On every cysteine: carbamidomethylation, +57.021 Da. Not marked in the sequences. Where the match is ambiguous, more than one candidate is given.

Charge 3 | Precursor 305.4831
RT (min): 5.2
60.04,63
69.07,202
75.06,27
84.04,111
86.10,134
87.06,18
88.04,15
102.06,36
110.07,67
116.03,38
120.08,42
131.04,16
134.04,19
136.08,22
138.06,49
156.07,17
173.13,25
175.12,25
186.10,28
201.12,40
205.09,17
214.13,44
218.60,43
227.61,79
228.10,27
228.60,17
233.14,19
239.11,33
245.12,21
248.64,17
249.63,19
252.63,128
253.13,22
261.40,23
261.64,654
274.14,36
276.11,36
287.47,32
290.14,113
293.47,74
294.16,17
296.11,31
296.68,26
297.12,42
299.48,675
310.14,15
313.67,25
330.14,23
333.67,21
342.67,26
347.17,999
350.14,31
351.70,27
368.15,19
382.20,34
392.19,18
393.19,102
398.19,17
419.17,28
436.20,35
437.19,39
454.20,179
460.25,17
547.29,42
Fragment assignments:
290.14,y2
347.17,y3
460.25,y4
547.29,y5
274.14,y5 2+
342.67,y6 2+
393.19,y7 2+
368.15,b3
228.10,b4 2+
116.03,y1-H2O
330.14,y3-NH3
333.67,y6-H2O 2+
350.14,b3-H2O
382.20,b7-H2O 2+
299.48,precursor-H2O 3+
201.12,internal SI
214.13,internal GR
239.11,internal TH
60.04,imm S
84.04,imm E-H2O
86.10,imm L/I
88.04,imm D
110.07,imm H
Candidates, best first:
1. ETHSIGRD, 99%
Chemical formula: C36H59N13O15 | Calculated mass: 913.4254 Da | Precursor error: +2.3 ppm

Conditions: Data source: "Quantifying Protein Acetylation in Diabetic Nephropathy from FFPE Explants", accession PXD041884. Sample organism: Homo sapiens. The study tests whether lysine acetylation and protein abundance differ in formalin-fixed paraffin-embedded kidney explant tissue from patients with diabetic kidney disease (n=5) compared with non-diabetic donors (n=7). Total proteome and acetyl-lysine immunoprecipitated peptides were profiled. The deposited runs are group-pooled samples acquired in MS/MS mode to build the peptide identification library. FFPE curls deparaffinized with heptane, proteins extracted with Qproteome FFPE kit plus sonication, urea tryptic digestion, Sep-Pak cleanup, acetyl-Lys immunoprecipitation; reversed-phase LC on Agilent 6550 Q-TOF, positive mode, data-dependent CID MS/MS for library, MS-only for quantitation. Sample conditions: material: kidney explant tissue (formalin-fixed paraffin-embedded); clinical group: non-diabetic control. The digest was prepared with trypsin. Recorded with CID fragmentation (instrument: 6550 iFunnel Q-TOF LC/MS).